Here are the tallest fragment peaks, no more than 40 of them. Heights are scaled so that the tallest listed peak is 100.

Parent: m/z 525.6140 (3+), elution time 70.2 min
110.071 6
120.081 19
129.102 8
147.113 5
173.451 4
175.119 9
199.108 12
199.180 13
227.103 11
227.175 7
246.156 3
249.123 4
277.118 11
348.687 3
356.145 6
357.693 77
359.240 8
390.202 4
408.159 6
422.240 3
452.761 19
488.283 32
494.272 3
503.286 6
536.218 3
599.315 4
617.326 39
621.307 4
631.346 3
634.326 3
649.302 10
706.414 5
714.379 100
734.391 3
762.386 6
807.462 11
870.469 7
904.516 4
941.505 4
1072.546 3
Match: IIFEMAGVPEELAR
Match confidence: very strong, 99%
Modified residues: none
Molecular formula: C71H115N17O21S
Monoisotopic mass: 1573.8174 Da
Matched intensity: 82%
Bond coverage: 11 of 13
Protein match: Large ribosomal subunit protein uL16 (rplP, A0AA86DZ34)
Protein positions: 100-113
Order taken from the database: F3-E4
Assignments: 120.081 is F immonium, 175.119 is y1, 199.108 is internal-PE-CO, 199.180 is a2, 227.103 is internal-PE, 227.175 is b2, 246.156 is y2, 249.123 is internal-FE-CO, 277.118 is internal-FE, 348.687 is y6-H2O^2, 356.145 is internal-PEE, 357.693 is y6^2, 359.240 is y3, 390.202 is internal-IFE, 408.159 is internal-FEM, 488.283 is y4, 503.286 is b4, 599.315 is y5-H2O, 617.326 is y5, 634.326 is b5, 714.379 is y6, 734.391 is a7, 762.386 is b7, 870.469 is y8, 941.505 is y9, 1072.546 is y10

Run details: Species in the dataset: Sulfurospirillum multivorans and Sulfurospirillum cavolei NBRC 109482. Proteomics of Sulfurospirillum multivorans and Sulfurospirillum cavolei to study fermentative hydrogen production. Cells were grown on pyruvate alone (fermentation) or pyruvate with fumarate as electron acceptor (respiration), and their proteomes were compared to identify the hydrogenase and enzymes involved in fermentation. Recorded for this sample: material: cells; extract: crude extract, short SDS gel cleanup. The digestion used trypsin. The spectra come from Orbitrap Fusion, and fragmentation was by HCD.